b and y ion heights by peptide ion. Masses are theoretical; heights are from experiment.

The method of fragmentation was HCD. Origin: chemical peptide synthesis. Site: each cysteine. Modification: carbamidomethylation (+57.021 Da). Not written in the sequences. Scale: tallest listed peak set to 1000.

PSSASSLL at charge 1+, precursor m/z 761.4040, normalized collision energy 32
> (185.092) 543 <b(2)>
> (245.186) 217 <y(2)>
> (272.124) 935 <b(3)>
> (343.161) 1000 <b(4)>
> (430.193) 880 <b(5)>
> (517.225) 641 <b(6)>
> (630.309) 435 <b(7)>

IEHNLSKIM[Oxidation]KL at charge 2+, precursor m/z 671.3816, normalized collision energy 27
> (243.134) 120 <b(2)>
> (260.197) 130 <y(2)>
> (380.193) 230 <b(3)>
> (407.232) 140 <y(3)>
> (494.236) 120 <b(4)>
> (550.318) 1000 <y(9)^2>
> (605.834) 460 <b(10)^2>
> (607.320) 160 <b(5)>
> (614.840) 370 <y(10)^2>
> (735.443) 150 <y(6)>
> (848.527) 120 <y(7)>
> (962.570) 200 <y(8)>
> (1082.566) 150 <b(9)>

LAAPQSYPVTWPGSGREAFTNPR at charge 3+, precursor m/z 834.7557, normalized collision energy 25
> (185.128) 123 <b(2)>
> (256.166) 88 <b(3)>
> (481.277) 18 <b(5)>
> (568.309) 53 <b(6)>
> (644.823) 105 <y(12)^2>
> (731.372) 105 <b(7)>
> (737.863) 35 <y(13)^2>
> (788.387) 18 <y(14)^2>
> (828.425) 53 <b(8)>
> (834.410) 1000 <y(7)>
> (834.928) 421 <b(16)^2>
> (886.447) 878 <y(16)^2>
> (967.979) 140 <y(17)^2>
> (1011.495) 281 <y(18)^2>
> (1075.524) 53 <y(19)^2>
> (1124.051) 298 <y(20)^2>
> (1159.569) 53 <y(21)^2>